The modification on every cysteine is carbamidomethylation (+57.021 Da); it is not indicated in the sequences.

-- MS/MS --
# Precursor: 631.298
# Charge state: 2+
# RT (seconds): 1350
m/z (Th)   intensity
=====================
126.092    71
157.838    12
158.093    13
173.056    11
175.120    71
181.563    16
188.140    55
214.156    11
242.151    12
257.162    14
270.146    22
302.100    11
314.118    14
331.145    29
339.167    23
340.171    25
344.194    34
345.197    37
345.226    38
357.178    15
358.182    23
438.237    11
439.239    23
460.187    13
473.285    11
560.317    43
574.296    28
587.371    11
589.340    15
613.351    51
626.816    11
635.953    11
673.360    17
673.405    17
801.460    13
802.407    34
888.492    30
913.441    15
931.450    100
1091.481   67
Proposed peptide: K[Acetyl]CEEVNDGLR [0.98]
PTMs: acetylation on K1
Chemical formula: C50H84N16O20S
Monoisotopic mass: 1260.5769 Da
Protein match: Small ribosomal subunit protein mS47 (EHD3, P28817)
Taxon: Saccharomyces cerevisiae
Residues whose order the peaks leave open: N6-D7, G8-L9
Annotation: y8 at 931.450, immonium K(ac)-NH3 at 126.092, y1 at 175.120, y9 at 1091.481, y3 at 345.226, y7 at 802.407, b2 at 331.145, y5 at 574.296, y6 at 673.360, y8-H2O at 913.441, b2-NH3 at 314.118, y1-NH3 at 158.093, b3 at 460.187, internal DG at 173.056

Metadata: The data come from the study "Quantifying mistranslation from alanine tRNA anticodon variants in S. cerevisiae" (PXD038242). Species: Saccharomyces cerevisiae. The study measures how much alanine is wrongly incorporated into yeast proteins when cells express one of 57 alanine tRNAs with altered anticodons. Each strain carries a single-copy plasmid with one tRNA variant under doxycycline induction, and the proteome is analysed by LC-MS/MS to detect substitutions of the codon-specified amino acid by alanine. Experimental condition: material: cells; medium: medium lacking leucine and uracil. Digest: trypsin. Spectra were acquired by HCD fragmentation; the instrument was Orbitrap Eclipse.